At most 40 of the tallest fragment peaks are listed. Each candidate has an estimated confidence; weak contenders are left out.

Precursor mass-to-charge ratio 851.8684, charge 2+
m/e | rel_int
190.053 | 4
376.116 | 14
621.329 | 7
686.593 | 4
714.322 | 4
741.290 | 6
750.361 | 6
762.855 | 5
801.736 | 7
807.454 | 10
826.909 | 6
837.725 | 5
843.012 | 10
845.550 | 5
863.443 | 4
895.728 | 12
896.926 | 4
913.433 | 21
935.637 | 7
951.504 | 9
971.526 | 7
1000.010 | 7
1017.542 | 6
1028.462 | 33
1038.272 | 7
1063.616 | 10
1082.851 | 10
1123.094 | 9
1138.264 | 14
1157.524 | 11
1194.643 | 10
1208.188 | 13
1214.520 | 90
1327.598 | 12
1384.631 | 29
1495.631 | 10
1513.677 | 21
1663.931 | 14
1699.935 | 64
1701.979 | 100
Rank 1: (+42.01)-M(+15.99)EGLGEDYEAFVER (0.99)
Formula: C73H107N17O28S
Theoretical neutral mass: 1701.7192 Da
Precursor error: +1.8 ppm
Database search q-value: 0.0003
Protein match: BZIP domain-containing protein (LOC112275092, A0A2K1INE9)
Position in protein: 1-14
Measured neutral mass: 1701.722 Da
Order not shown by the fragments: A10-R14
What each peak is:
y5 621.33
y6 750.36
y7 913.43
y8 1028.46
y9 1157.52
y10 1214.52
y11 1327.60
y12 1384.63
y13 1513.68
b1 190.05
b3 376.12

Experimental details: Taxon: Physcomitrium patens. Proteins were cut into peptides with trypsin. What were the spectra measured on? LTQ Orbitrap Velos.